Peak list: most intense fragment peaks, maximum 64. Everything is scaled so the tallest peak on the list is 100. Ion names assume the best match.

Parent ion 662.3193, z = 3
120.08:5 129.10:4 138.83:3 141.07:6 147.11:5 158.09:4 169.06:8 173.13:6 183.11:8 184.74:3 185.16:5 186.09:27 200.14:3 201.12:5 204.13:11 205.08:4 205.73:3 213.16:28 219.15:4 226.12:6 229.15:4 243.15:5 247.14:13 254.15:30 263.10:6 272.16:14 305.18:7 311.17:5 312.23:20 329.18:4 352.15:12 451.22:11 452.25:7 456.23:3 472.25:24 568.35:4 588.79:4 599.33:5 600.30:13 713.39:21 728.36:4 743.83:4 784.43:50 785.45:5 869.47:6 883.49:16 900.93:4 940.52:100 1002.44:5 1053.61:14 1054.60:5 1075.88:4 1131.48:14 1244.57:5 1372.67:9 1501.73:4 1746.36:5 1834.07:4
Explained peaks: y1 147.11; y2 204.13; y3 305.18; y4 452.25; y5 599.33; y6 728.36; y8 1002.44; y9 1131.48; y10 1244.57; y11 1372.67; b2 186.09; y1-H2O 129.10; b2-NH3 169.06; a2 158.09; F immonium 120.08
Rank 1: ANAELNKIENC(+57.02)EFFTGK
P(correct): 99%
Mods: carbamidomethylation on C11
Precursor error: +0.0 ppm
Explained intensity: 19%
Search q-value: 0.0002
From protein: tRNA (uracil(54)-C(5))-methyltransferase (LOC113501986, A0A7E5WEK1)
Position in protein: 452-468
Protein's organism: Trichoplusia ni
Measured neutral mass: 1983.936 Da
Stretches of unproven order: A1-N2, A3-N6, N10-C11

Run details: The study covers Spodoptera frugiperda and Trichoplusia ni. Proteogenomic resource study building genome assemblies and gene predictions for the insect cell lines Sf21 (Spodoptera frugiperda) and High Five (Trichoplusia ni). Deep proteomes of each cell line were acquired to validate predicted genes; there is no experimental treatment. Digestion protease: trypsin. Where isotope peaks gave a fragment's charge, it was converted to its singly charged m/z.